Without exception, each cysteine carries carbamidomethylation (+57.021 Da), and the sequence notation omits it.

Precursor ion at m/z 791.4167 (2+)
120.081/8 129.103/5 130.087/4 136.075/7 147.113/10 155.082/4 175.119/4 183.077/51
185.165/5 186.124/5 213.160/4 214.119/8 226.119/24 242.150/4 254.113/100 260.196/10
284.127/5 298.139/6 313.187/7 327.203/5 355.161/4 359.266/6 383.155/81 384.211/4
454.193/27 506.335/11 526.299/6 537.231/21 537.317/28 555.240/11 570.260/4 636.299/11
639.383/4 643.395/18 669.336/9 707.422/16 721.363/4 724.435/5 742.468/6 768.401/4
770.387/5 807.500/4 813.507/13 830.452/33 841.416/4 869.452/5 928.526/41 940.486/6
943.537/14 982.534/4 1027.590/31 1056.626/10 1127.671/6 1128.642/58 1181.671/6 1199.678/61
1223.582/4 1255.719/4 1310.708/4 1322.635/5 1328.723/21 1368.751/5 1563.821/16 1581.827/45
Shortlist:
- [Formyl]-GPAEATVDAVHFVLK (90%)
PTMs: formylation on the N-terminus
Formula: C72H112N18O22
Calculated mass: 1580.8199 Da
Matched intensity: 75%
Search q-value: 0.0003
Observed mass: 1580.819 Da
Order taken from the database: G1-P2
Annotation: 120.081: immonium F; 129.103: y1-H2O; 130.087: y1-NH3; 147.113: y1; 155.082: a2; 183.077: b2; 185.165: int. VL-CO; 213.160: int. VL; 226.119: a3; 254.113: b3; 260.196: y2; 298.139: int. PAE; 355.161: a4; 359.266: y3; 383.155: b4; 454.193: b5; 506.335: y4; 537.231: b6-H2O; 555.240: b6; 636.299: b7-H2O; 643.395: y5; 742.468: y6; 813.507: y7; 928.526: y8; 1027.590: y9; 1128.642: y10; 1181.671: y11-H2O; 1199.678: y11; 1223.582: b12; 1310.708: y12-H2O; 1322.635: b13; 1328.723: y12; 1581.827: precursor

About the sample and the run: Sample organism: Arabidopsis thaliana. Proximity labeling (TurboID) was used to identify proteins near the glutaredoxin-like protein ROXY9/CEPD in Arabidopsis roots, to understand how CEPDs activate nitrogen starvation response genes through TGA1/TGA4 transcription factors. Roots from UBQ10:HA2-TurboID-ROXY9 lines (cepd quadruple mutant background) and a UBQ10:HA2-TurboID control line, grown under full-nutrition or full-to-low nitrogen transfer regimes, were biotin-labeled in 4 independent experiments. Sample conditions: strain: Col-0; material: root; treatment: biotin 150 µM, 1 h; extract: streptavidin pull-down of biotinylated proteins. Protein digestion was performed with trypsin. These spectra were measured on Q Exactive HF. Fragment m/z values are singly charged equivalents where a charge could be assigned, and as recorded otherwise.